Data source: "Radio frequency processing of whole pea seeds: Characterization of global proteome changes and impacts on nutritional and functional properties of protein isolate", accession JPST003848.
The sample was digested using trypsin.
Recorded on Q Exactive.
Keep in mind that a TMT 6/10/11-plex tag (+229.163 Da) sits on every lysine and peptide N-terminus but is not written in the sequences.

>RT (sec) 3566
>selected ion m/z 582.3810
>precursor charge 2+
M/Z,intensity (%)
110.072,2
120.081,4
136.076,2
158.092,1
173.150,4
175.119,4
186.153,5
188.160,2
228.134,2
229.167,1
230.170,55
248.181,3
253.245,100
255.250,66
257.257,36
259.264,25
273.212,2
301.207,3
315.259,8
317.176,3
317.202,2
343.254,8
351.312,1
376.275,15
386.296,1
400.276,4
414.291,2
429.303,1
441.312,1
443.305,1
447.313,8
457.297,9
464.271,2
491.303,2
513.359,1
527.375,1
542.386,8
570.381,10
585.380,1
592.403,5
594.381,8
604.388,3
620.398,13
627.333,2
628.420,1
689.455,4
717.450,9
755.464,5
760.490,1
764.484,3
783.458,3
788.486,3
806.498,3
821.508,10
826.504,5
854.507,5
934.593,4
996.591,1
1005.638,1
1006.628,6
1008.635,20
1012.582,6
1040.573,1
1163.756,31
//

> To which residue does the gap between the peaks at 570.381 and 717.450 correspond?
Gap of 147.069 observed, consistent with residue mass 147.068 for phenylalanine (F).

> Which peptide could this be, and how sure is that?
  LGGLFAK	high, 99%

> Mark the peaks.
y1 +K at 376.275, y2 +A at 447.313, y3 +F at 594.381, y5 +GL at 764.484, y6 +G at 821.508, b1 +L at 343.254, b2 +G at 400.276, b3 +G at 457.297, b4 +L at 570.381, b5 +F at 717.450, b6 +A at 788.486, y4-H2O at 689.455, a1 at 315.259, a3 at 429.303, a4 at 542.386, a6 at 760.490, prec at 1163.756, Imm-F at 120.081, tag ion at 230.170

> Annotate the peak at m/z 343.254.
Peak m/z 343.254 -> b1: the first residue (L), charge 1+.